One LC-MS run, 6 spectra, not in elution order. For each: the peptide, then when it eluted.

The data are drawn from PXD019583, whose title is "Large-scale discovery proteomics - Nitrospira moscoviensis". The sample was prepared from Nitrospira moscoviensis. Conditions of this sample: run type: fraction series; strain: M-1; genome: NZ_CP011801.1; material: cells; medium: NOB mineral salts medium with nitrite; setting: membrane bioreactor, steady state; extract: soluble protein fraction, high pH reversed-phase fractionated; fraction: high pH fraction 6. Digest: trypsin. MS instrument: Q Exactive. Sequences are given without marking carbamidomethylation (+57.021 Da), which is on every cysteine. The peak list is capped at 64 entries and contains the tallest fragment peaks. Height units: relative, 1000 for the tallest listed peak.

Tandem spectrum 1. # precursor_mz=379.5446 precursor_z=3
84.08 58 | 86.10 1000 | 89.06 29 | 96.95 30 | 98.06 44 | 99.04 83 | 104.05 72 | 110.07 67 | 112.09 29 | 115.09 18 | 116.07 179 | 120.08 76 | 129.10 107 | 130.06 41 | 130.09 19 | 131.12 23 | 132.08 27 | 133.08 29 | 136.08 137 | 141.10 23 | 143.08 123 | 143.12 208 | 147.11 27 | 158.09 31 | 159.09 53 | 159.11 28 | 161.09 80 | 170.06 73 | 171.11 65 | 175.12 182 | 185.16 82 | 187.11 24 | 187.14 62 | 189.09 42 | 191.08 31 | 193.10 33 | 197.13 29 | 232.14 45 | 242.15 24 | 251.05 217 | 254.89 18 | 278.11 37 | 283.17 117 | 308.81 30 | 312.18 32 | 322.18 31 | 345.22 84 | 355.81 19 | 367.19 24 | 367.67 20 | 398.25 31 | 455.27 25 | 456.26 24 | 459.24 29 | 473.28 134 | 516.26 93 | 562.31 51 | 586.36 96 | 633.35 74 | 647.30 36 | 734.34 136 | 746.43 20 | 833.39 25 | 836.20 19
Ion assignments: 175.12 y_1 +R; 562.31 y_5; 633.35 y_6 +A; 746.43 y_7 +L; 171.11 b_2 +LG; 158.09 y_1-NH3; 143.12 a_2; 278.11 GGY internal; 84.08 Imm-K-NH3; 86.10 Imm-L/I; 104.05 Imm-M; 112.09 Imm-R-NH3; 136.08 Imm-Y
Suggested sequence: LGGYLAAMGKR
Confidence: high
Looks chimeric with: STIVSMGFHR/3 at m/z 378.86, with 189.09 b_2; 312.18 y_2; 459.24 y_3; 516.26 y_4; 647.30 y_5; 734.34 y_6
Recorded at 37.7 min

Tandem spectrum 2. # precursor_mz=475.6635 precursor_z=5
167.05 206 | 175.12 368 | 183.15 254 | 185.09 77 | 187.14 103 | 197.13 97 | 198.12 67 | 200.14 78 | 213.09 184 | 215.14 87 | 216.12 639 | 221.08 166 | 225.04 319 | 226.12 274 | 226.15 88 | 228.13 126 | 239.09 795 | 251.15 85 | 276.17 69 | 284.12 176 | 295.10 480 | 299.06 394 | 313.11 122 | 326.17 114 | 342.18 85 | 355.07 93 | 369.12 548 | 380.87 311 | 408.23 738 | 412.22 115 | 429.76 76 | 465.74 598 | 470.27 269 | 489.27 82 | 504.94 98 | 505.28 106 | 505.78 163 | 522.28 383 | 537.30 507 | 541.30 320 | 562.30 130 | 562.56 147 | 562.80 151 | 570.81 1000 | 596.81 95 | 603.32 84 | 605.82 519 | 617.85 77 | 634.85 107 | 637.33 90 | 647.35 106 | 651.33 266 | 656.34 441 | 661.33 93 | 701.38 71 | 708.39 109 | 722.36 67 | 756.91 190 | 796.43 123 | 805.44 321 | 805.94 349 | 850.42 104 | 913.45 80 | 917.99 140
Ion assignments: 175.12 y_1 +R; 408.23 y_7++; 465.74 y_8++ +D; 522.28 y_9++ +I; 570.81 y_10++ +P; 380.87 y_10+++; 634.85 y_11++ +K; 708.39 y_12++ +F; 756.91 y_13++ +P; 504.94 y_13+++; 805.44 y_14++ +P; 537.30 y_14+++; 917.99 y_16++ +PQ; 226.15 b_2 +KP; 412.22 b_4 +DA; 617.85 b_11++; 913.45 y_8-NH3; 796.43 y_14-H2O++; 284.12 PDA internal; 326.17 PID internal; 342.18 PPF internal; 470.27 PPFK internal; 637.33 PDAKPQ internal; 505.28 y_13+++ isotope; 805.94 y_14++ isotope
Suggested sequence: KPDAKPQPPFKPIDALNRGER
Confidence: very high
Recorded at 37.0 min

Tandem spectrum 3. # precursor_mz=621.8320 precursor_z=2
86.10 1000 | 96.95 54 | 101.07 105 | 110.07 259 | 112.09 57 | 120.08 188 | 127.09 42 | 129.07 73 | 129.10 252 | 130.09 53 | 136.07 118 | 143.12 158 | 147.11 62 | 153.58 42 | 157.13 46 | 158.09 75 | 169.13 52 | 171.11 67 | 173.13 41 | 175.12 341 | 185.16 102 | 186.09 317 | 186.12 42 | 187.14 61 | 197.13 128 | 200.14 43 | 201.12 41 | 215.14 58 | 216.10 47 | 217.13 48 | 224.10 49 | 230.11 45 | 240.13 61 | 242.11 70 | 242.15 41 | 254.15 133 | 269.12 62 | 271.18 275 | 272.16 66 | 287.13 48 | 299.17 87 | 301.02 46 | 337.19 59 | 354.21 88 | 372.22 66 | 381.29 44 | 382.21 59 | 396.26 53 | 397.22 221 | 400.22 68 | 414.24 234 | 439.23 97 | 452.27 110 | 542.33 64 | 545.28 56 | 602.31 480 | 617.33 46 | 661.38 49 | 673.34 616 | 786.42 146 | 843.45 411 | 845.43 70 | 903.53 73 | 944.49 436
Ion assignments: 175.12 y_1 +R; 414.24 y_4 +PAA; 545.28 y_5 +M; 602.31 y_6 +G; 673.34 y_7 +A; 843.45 y_9 +GL; 944.49 y_10 +T; 129.07 b_2 +GA; 186.09 b_3 +G; 299.17 b_4 +L; 400.22 b_5 +T; 397.22 y_4-NH3; 382.21 b_5-H2O; 439.23 b_6-H2O; 101.07 a_2; 158.09 a_3; 271.18 a_4; 372.22 a_5; 143.12 GL-CO internal; 171.11 GL internal; 187.14 LT-CO internal; 197.13 LT-H2O internal; 215.14 LT internal; 240.13 PAA internal; 242.15 AGL internal; 86.10 Imm-L/I; 112.09 Imm-R-NH3
Suggested sequence: GAGLTGLAGMPAAR
Confidence: very high
Recorded at 52.6 min

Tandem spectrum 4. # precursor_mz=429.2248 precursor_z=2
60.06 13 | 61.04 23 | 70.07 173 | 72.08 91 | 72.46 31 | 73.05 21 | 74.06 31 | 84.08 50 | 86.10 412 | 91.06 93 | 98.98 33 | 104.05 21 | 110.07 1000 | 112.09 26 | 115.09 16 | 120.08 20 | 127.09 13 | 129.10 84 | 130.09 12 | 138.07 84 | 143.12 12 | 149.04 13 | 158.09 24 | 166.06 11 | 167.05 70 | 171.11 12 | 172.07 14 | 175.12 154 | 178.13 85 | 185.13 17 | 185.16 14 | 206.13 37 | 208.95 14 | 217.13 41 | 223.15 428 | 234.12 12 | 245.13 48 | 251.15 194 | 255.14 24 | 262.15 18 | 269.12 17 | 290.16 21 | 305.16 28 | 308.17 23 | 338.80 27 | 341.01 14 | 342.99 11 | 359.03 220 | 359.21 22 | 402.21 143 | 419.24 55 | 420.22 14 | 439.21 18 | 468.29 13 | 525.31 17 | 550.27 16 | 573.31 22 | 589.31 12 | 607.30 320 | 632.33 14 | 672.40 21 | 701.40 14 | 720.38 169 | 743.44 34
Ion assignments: 175.12 y_1 +R; 419.24 y_3 +PF; 550.27 y_4 +M; 607.30 y_5 +G; 720.38 y_6 +L; 251.15 b_2 +HL; 308.17 b_3 +G; 439.21 b_4 +M; 158.09 y_1-NH3; 305.16 y_2-NH3; 402.21 y_3-NH3; 290.16 b_3-H2O; 223.15 a_2; 420.22 precursor-H2O++; 143.12 LG-CO internal; 171.11 LG internal; 217.13 PF-CO internal; 245.13 PF internal; 70.07 Imm-P; 86.10 Imm-L/I; 104.05 Imm-M; 110.07 Imm-H; 112.09 Imm-R-NH3; 120.08 Imm-F
Suggested sequence: HLGMPFR
Confidence: very high
Recorded at 31.7 min

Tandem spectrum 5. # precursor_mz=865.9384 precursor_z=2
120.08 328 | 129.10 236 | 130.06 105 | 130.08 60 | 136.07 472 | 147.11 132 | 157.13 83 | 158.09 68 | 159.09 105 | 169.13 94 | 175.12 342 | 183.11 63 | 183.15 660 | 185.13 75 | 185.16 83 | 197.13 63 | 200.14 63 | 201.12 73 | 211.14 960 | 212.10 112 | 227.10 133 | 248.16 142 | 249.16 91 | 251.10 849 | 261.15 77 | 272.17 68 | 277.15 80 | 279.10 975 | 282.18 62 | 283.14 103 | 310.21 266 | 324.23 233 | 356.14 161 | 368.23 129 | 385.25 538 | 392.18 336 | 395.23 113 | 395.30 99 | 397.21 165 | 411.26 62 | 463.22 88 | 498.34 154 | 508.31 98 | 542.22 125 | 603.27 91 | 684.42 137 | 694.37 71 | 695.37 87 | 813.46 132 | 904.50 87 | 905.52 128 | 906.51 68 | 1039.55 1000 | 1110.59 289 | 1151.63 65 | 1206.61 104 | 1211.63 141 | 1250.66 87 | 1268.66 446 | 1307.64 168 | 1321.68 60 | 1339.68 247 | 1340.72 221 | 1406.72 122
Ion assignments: 175.12 y_1 +R; 385.25 y_3 +PL; 498.34 y_4 +I; 684.42 y_5 +W; 813.46 y_6 +E; 1039.55 y_8 +PE; 1110.59 y_9 +A; 1211.63 y_10 +T; 1268.66 y_11 +G; 1339.68 y_12 +A; 279.10 b_2 +DY; 392.18 b_3 +L; 463.22 b_4 +A; 158.09 y_1-NH3; 368.23 y_3-NH3; 1321.68 y_12-H2O; 603.27 b_6-H2O; 251.10 a_2; 157.13 LA-CO internal; 185.13 LA internal; 227.10 PE internal; 249.16 YL-CO internal; 277.15 YL internal; 356.14 PEE internal; 542.22 PEEW internal; 136.07 Imm-Y; 159.09 Imm-W
Suggested sequence: DYLAGTAPEEWIPLR
Confidence: very high
Looks chimeric with: IPLVTGDEPIADIFTK/2 at m/z 864.97, with 147.11 y_1; 211.14 b_2; 248.16 y_2; 324.23 b_3; 395.23 y_3; 508.31 y_4; 694.37 y_6; 904.50 y_8
Recorded at 94.7 min

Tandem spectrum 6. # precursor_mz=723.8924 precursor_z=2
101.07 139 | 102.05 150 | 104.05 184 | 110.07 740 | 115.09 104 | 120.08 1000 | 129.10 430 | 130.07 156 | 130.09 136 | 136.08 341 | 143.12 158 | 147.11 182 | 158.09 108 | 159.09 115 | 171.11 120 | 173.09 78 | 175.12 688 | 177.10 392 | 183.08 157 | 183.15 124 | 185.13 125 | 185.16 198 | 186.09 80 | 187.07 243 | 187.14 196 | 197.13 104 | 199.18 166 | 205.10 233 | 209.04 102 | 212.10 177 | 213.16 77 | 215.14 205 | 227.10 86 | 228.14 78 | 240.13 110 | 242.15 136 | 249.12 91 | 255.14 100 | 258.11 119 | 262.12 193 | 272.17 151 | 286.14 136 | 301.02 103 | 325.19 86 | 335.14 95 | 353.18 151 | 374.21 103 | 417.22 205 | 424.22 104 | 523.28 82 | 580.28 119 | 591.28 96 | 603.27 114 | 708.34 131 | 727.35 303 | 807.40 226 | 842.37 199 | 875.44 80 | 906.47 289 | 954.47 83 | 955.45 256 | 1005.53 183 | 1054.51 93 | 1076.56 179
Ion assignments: 175.12 y_1 +R; 272.17 y_2 +P; 708.34 y_5 +WSY; 807.40 y_6 +V; 906.47 y_7 +V; 1005.53 y_8 +V; 1076.56 y_9 +A; 258.11 b_3 +EAG; 158.09 y_1-NH3; 255.14 y_2-NH3; 417.22 y_3-H2O; 183.08 b_2-H2O; 353.18 b_4-H2O; 424.22 b_5-H2O; 523.28 b_6-H2O; 102.05 a_1; 173.09 a_2; 242.15 AGL internal; 136.08 Imm-Y; 159.09 Imm-W
Suggested sequence: EAGLAVVVWSYPR
Confidence: high
Recorded at 81.8 min